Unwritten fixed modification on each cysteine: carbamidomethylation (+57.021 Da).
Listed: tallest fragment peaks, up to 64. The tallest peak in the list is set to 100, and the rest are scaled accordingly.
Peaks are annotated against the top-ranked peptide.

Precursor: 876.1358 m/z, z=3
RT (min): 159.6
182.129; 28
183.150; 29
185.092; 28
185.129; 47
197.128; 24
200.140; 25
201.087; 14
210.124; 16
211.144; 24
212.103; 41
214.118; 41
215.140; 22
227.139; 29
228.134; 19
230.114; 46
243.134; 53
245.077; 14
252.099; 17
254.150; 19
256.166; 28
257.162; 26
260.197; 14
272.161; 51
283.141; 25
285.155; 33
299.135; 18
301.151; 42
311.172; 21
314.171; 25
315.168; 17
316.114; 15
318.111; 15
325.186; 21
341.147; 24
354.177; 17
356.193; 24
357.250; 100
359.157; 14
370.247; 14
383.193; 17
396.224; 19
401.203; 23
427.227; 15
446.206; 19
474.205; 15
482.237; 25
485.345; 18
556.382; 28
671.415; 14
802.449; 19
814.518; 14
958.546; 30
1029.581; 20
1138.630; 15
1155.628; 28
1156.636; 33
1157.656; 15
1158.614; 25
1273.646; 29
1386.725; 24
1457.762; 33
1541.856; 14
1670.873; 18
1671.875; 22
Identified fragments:
- 260.197: y2
- 357.250: y3
- 485.345: y4
- 556.382: y5
- 671.415: y6
- 802.449: y7
- 958.546: y9
- 1029.581: y10
- 1158.614: y11
- 1273.646: y12
- 1386.725: y13
- 1457.762: y14
- 1670.873: y17
- 272.161: b3
- 401.203: b4
- 254.150: b3-H2O
- 383.193: b4-H2O
- 212.103: internal ASA-H2O
- 214.118: internal AAA
- 228.134: internal GVA
- 230.114: internal ASA
- 256.166: internal AAL
- 285.155: internal AGGV
- 301.151: internal ASAA
- 314.171: internal ALE
- 315.168: internal DAK
- 316.114: internal DEA
- 318.111: internal MDA
- 359.157: internal EASA
- 446.206: internal MDAK
- 1671.875: y17 isotope
Candidate: SALEASAAALAGGVALDEAGVMDAKPLK
Confidence: very high
Also possible: none close
Modifications: none
Formula: C113H192N30O39S
Monoisotopic mass: 2625.3684 Da
Error: +6.5 ppm
Explained intensity: 53%
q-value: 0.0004
Protein: Flagellar associated protein (CHLRE_14g614850v5, A0A2K3CXH6)
Measured neutral mass: 2625.386 Da
Stretches of unproven order: S1-L3, A5-A11, G12-V14, G20-V21, L27-K28

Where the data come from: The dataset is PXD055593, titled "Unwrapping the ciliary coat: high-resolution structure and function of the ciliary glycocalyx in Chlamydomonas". Taxon: Chlamydomonas reinhardtii. The proteins underwent trypsin digestion. For these measurements the instrument was Q Exactive HF and fragmentation was done by HCD.